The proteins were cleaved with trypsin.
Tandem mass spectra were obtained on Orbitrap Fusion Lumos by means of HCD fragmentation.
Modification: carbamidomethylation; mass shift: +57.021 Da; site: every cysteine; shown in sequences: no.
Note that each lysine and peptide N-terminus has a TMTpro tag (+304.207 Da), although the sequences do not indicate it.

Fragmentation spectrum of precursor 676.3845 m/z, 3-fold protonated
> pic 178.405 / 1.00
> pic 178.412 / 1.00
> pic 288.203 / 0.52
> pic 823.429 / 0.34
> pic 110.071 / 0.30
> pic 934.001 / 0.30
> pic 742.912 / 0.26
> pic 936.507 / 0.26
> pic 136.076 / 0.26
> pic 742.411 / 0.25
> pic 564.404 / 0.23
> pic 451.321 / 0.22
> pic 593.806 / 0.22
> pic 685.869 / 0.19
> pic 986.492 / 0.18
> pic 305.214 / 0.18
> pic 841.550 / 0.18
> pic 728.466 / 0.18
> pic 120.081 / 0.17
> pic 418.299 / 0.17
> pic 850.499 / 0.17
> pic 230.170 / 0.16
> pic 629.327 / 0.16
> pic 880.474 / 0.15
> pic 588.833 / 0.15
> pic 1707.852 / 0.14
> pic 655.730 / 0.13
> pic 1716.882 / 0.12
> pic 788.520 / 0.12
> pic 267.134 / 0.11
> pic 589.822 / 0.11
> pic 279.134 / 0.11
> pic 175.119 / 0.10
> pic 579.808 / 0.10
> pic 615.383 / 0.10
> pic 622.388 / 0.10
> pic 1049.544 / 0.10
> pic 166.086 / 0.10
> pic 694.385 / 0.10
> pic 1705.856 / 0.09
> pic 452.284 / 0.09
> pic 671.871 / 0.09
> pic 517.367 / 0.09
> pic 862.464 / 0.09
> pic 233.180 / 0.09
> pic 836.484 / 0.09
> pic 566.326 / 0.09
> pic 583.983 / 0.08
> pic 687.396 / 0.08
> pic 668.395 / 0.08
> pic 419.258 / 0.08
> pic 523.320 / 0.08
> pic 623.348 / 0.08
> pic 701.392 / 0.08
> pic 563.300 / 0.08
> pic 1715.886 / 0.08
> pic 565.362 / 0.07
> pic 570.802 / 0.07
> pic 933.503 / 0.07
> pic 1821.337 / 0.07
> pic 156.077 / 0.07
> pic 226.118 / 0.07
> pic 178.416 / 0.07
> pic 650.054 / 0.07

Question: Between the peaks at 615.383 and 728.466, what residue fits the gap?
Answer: Gap 113.083: leucine or isoleucine (L/I), residue mass 113.084.

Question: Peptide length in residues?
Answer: 16 residues in total.

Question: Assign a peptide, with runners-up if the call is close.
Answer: IVTGGSDN(deam)HLILVDLR
Confidence in the match: 0.90

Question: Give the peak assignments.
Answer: 110.07 immonium H; 175.12 y1; 288.20 y2; 305.21 cleaved tag; 418.30 b1; 517.37 b2; 593.81 b9(2+); 615.38 y5; 728.47 y6; 841.55 y7; 1049.54 b8

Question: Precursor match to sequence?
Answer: Calc. m/z 676.3867, error -3.3 ppm.

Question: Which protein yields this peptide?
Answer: Serine hydroxymethyltransferase, cytosolic (SHMT1, P34896), residues 349 to 364.

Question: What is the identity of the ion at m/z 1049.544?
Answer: What appears at m/z 1049.544 is b8, namely the first 8 residues (IVTGGSDN), charge 1+.

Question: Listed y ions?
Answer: y1, y2, y5, y6 and y7.